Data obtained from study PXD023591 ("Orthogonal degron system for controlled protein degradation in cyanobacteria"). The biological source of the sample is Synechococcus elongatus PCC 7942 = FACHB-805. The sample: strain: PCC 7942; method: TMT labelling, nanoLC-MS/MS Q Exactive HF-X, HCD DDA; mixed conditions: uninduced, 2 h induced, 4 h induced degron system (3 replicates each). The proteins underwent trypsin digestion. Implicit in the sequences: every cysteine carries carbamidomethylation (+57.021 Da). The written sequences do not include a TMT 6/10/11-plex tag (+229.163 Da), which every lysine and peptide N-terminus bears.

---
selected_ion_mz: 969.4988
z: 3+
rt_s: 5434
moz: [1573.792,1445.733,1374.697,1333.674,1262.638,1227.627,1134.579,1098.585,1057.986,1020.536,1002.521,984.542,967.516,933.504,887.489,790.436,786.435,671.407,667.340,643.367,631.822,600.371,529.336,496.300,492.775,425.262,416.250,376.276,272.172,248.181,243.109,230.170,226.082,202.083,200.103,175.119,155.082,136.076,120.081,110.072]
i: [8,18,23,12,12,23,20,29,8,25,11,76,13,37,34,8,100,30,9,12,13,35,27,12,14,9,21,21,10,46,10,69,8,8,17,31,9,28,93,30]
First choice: WLAADFSNQAQAFENPPFFAHIR
Probability: 90%
Other possibilities: none in contention
Molecular formula: C134[13C]4H193N34[15N]O35
Error: +8.3 ppm
Explained intensity: 85%
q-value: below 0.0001
Ion assignments: imm. H (110.072), imm. F (120.081), y1 (175.119), int(QA) (200.103), int(SN) (202.083), intact tag (230.170), int(NQ) (243.109), b1 (416.250), y3 (425.262), y8++ (492.775), y4 (496.300), b2 (529.336), b3 (600.371), y5 (643.367), b4 (671.407), b5 (786.435), y6 (790.436), y7 (887.489), b6 (933.504), y8-NH3 (967.516), y8 (984.542), b7-H2O (1002.521), b7 (1020.536), y9 (1098.585), b8 (1134.579), y10 (1227.627), b9 (1262.638), b10 (1333.674), y11 (1374.697), y12 (1445.733), y13 (1573.792)